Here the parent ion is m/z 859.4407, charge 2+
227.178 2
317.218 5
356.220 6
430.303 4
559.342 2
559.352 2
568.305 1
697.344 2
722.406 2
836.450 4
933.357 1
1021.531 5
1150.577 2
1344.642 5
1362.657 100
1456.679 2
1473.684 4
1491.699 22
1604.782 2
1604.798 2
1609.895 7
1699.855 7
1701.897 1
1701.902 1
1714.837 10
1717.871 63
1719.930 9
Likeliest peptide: LLEPDEGQNYEIGIK, 99%
Mods: none | Chemical formula: C76H120N18O27 | Calculated mass: 1716.8570 Da | Precursor error: +5.7 ppm | Matched intensity: 85% | Cleavages seen: 10 of 14 | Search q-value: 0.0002 | Precursor neutral mass: 1716.867 Da
Identified fragments: b2 227.178, y3 317.218, b3 356.220, y4 430.303, y5 559.342, b5 568.305, b6 697.344, y6 722.406, y7 836.450, y9 1021.531, y10 1150.577, y12-18 1344.642, y12 1362.657, y13-18 1473.684, y13 1491.699, y14 1604.782, parent 1717.871

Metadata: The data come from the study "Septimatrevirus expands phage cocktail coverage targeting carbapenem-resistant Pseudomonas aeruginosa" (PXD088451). Proteins were subjected to digestion with trypsin. MS/MS acquired on timsTOF HT.